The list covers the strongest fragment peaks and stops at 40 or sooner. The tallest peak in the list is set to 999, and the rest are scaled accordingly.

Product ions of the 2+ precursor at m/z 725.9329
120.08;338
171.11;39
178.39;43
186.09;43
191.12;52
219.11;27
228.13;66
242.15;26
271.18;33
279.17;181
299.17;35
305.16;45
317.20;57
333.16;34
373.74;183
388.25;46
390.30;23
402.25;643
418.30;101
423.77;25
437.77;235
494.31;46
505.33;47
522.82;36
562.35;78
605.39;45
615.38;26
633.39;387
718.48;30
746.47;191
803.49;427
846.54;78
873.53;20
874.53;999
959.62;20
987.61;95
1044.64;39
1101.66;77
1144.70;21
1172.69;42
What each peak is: {"279.17": "y2 +FL", "418.30": "b1 +[+304.2071]-L", "505.33": "b2 +S", "562.35": "b3 +G", "633.39": "b4 +A", "746.47": "b5 +L", "803.49": "b6 +G", "874.53": "b7 +A", "987.61": "b8 +I", "1044.64": "b9 +G", "1101.66": "b10 +G", "1172.69": "b11 +A", "615.38": "b4-H2O", "390.30": "a1", "605.39": "a4", "718.48": "a5", "846.54": "a7", "959.62": "a8", "1144.70": "a11", "171.11": "LG internal", "186.09": "GGA internal", "191.12": "AF-CO internal", "219.11": "AF internal", "228.13": "IGG internal", "242.15": "GAL internal", "299.17": "GALG internal", "333.16": "GGAF internal", "120.08": "immonium F"}
Proposed sequence: [+304.2071]-LSGALGAIGGAFL
ID confidence: confident
Lower-ranked matches: none
Modified residues: a TMTpro tag on the N-terminus
Elemental formula: C61[13C]7H112N14[15N]2O18
Monoisotopic mass: 1449.8516 Da
Intensity explained: 72%
Backbone bonds with an ion: 11 of 12
Protein: Conserved protein (SCY_4593, A6ZRN2)
Location: 69-81
Order not fixed by the main ion series: F12-L13

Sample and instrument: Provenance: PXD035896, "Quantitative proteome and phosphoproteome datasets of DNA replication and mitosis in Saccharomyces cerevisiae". Sample organism: Saccharomyces cerevisiae. Sample details: strain: W303; material: cells; genotype: wild type; medium: YEPD (yeast extract, peptone, glucose); method: TMT isobaric labelling. Proteins were digested with trypsin. The technique used to fragment the peptides was HCD.